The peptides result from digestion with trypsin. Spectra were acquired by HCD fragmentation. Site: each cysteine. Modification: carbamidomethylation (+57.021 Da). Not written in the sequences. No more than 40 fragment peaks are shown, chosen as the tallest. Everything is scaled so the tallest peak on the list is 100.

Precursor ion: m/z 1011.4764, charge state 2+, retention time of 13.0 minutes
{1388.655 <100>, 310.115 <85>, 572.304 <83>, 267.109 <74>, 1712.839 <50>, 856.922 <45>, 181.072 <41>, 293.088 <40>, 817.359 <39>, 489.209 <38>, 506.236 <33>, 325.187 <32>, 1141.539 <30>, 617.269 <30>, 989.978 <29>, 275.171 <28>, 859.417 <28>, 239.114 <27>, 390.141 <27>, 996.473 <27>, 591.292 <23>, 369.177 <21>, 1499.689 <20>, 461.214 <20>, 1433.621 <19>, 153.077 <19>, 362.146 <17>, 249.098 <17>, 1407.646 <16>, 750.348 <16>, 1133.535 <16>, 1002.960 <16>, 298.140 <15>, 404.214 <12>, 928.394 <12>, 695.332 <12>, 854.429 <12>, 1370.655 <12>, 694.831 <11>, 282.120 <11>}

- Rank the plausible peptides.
  [Carbamyl]-HEPVQPSAHHSAEPAEAGK
Conf.: 99%
Other contenders: n/a

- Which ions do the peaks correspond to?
  153.077: a1+
181.072: b1+
275.171: y3+
282.120: a2+
298.140: internal-AEP
310.115: b2+
325.187: internal-PVQ
369.177: internal-AEPA
404.214: y4+
506.236: b4+
572.304: y6+
617.269: b5-NH3+
694.831: y14++
695.332: y14++ iso1
750.348: y15-NH3++
856.922: y17++
859.417: y9+
996.473: y10+
1002.960: prec-NH3++
1133.535: y11+
1370.655: y14-H2O+
1388.655: y14+
1433.621: b13-NH3+
1499.689: y15-NH3+
1712.839: y17+